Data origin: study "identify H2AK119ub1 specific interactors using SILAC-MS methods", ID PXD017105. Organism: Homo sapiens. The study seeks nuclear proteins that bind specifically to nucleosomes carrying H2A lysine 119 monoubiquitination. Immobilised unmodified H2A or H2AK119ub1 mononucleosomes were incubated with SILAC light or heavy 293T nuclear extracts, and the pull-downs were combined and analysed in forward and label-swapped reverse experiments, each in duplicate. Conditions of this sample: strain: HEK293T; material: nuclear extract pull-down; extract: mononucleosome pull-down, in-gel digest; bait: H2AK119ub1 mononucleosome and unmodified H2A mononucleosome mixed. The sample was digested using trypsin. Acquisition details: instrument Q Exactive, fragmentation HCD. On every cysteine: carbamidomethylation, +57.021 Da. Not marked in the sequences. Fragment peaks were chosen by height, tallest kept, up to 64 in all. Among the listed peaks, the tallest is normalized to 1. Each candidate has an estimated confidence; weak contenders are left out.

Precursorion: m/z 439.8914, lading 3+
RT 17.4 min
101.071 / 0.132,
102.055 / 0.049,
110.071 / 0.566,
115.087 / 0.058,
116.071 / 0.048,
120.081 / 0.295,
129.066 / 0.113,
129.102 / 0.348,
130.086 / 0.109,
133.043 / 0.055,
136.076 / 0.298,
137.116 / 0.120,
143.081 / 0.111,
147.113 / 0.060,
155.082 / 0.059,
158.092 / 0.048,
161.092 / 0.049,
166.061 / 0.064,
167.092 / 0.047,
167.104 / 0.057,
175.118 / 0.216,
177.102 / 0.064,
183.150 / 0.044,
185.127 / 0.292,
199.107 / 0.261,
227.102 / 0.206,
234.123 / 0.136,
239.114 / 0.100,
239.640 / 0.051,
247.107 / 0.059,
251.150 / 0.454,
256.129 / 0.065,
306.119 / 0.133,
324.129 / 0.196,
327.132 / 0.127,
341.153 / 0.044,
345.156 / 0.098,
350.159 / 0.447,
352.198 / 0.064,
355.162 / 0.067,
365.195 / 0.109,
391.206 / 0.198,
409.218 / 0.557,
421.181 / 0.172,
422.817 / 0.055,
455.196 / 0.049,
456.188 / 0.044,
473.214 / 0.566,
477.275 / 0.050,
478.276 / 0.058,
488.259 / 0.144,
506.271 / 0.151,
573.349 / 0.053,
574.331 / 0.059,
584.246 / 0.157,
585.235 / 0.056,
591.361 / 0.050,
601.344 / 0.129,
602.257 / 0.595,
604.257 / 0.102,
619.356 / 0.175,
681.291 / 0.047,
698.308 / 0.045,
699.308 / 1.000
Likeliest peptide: LHTGPLPEQCR(+10.01) (99%)
Molecular formula: C49[13C]6H90N14[15N]4O17S; Theoretical neutral mass: 1316.6535 Da; Precursor error: -0.8 ppm; Intensity explained: 66%; Backbone bonds with an ion: 9 of 10; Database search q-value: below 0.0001; Protein's organism: Homo sapiens; Order taken from the database: L1-H2
Explained peaks:
101.071	imm Q
102.055	imm E
110.071	imm H
133.043	imm C(cam)
155.082	int. GP
185.127	y1
199.107	int. PE-CO
227.102	int. PE
239.114	int. HT
251.150	b2
256.129	int. TGP
341.153	y5-H2O++
345.156	y2
350.159	y5++
352.198	b3
355.162	int. PEQ
391.206	b4-H2O
409.218	b4
456.188	y3-NH3
473.214	y3
478.276	a5
488.259	b5-H2O
506.271	b5
584.246	y4-H2O
585.235	y4-NH3
591.361	a6
601.344	b6-H2O
602.257	y4
619.356	b6
699.308	y5